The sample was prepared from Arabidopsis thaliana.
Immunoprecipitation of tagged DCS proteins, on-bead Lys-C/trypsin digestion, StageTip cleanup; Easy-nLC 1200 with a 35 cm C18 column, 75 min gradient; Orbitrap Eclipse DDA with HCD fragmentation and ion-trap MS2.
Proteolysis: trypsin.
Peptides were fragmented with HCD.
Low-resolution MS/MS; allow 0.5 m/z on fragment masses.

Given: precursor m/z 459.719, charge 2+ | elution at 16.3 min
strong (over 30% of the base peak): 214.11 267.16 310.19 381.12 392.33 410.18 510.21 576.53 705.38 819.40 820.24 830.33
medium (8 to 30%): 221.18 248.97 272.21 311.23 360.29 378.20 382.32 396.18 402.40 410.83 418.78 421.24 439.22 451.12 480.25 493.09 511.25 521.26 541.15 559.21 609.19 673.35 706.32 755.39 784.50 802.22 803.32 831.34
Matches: {"VNEHEYK": "firm"}
Matched intensity: 39%
Observed mass: 917.423 Da
Fragment annotation: {"y2 +YK": 310.19, "y3 +E": 439.22, "y5 +EH": 705.38, "y6 +N": 819.40, "y6^2+": 410.18, "b2 +VN": 214.11, "b4 +EH": 480.25, "b5 +E": 609.19, "y3-H2O": 421.24, "y4-NH3": 559.21, "b6-NH3": 755.39, "y6 13C": 820.24}